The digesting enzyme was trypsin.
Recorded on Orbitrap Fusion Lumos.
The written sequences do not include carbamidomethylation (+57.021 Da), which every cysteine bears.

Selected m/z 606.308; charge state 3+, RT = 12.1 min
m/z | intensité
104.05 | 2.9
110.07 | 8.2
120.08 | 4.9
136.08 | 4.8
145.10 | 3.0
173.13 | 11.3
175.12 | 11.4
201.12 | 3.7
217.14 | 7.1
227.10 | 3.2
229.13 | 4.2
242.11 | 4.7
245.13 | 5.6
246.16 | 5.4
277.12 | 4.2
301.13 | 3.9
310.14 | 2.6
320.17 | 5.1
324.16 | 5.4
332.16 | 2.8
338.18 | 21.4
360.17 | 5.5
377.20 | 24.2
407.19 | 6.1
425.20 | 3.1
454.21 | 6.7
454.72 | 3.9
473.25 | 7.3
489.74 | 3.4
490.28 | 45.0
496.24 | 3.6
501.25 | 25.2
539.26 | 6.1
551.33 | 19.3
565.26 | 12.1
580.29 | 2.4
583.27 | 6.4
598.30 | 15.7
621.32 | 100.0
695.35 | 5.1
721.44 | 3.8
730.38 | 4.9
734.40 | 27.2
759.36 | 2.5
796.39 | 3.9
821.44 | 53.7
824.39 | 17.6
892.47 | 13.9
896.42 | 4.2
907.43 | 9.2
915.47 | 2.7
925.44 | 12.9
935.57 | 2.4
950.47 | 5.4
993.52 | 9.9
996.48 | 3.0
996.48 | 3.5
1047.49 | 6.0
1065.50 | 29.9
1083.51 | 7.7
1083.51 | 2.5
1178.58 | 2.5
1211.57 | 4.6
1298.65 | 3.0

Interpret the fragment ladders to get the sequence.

Charge 3+ and m/z 606.308 put the neutral mass of the precursor at 1815.902 Da.

The y ions, taken from the C-terminus, build up from water plus a proton (19.018):
y1 175.12: +156.10 = R
y2 246.16: +71.04 = A
y3 377.20: +131.04 = M
y4 490.28: +113.08 = L/I
y5 621.32: +131.04 = M
y6 734.40: +113.08 = L/I
y7 821.44: +87.04 = S
y8 892.47: +71.03 = A
y9 993.52: +101.05 = T
From: last y ion; to: whole peptide (MH+); difference: 823.39 = a gap that this step does not resolve

b ladder (N-terminus first), start = proton (1.007):
b2 201.12: +200.11 = a gap, perhaps L/I + S, or T + V
b3 338.18: +137.06 = H
b4 501.25: +163.07 = Y
b5 598.30: +97.05 = P
b6 695.35: +97.05 = P
b7 824.39: +129.04 = E
b8 925.44: +101.05 = T
b9 996.48: +71.04 = A
b10 1083.51: +87.03 = S

Partial sequence: [200.11 Da]HYPPETASLMLMAR. L stands for leucine or isoleucine, which have the same mass.

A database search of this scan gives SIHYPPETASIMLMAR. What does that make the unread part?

SI accounts for the 200.11 gap (calc. 200.116).
The peptide's calculated mass is 1815.901 Da.

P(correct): 99%
Matched peaks: 104.05 M immonium, 110.07 H immonium, 136.08 Y immonium, 173.13 a2, 175.12 y1, 201.12 b2, 217.14 internal IM-28, 227.10 internal PE, 229.13 y2-17, 245.13 internal IM, 246.16 y2, 301.13 internal HY, 320.17 b3-18, 324.16 internal PPE, 332.16 internal SIM, 338.18 b3, 360.17 y3-17, 377.20 y3, 425.20 internal PPET, 473.25 y4-17, 489.74 b9-18^2+, 490.28 y4, 496.24 internal PPETA, 501.25 b4, 580.29 b5-18, 583.27 internal PPETAS, 598.30 b5, 621.32 y5, 695.35 b6, 734.40 y6, 796.39 a7, 821.44 y7, 824.39 b7, 892.47 y8, 907.43 b8-18, 925.44 b8, 993.52 y9, 996.48 b9, 1065.50 b10-18, 1083.51 b10, 1178.58 b11-18, 1298.65 y12-18